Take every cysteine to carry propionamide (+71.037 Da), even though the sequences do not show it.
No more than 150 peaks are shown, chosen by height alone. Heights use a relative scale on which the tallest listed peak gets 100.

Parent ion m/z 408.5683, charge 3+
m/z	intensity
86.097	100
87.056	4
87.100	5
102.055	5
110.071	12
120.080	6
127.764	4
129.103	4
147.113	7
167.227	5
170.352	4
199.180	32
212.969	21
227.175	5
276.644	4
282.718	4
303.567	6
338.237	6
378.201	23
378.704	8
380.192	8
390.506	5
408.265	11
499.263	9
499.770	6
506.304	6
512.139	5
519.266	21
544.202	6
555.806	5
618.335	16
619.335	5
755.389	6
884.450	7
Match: IILEHVSAWR
Assignment confidence: almost certain, 99%
Molecular formula: C57H90N16O14 | Monoisotopic mass: 1222.6822 Da | Mass error: +0.7 ppm | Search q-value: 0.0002 | Source protein: COMM domain-containing protein 9 (COMMD9, Q2TBN5) | Position in protein: 101-110 | Protein's organism: Bos taurus | Precursor neutral mass: 1222.683 Da | Order taken from the database: L3-E4, S7-R10
What each peak is:
- 86.097: imm. L/I
- 87.100: imm. L/I 13C
- 102.055: imm. E
- 110.071: imm. H
- 199.180: a2+
- 227.175: b2+
- 378.201: y6++
- 378.704: y6++ 13C
- 380.192: int. LEH
- 499.263: y8++
- 499.770: y8++ 13C
- 519.266: y4+
- 555.806: y9++
- 618.335: y5+
- 619.335: y5+ 13C
- 755.389: y6+

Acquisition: Biological source: Bos taurus. The protease used was trypsin. The instrument used was Q Exactive HF.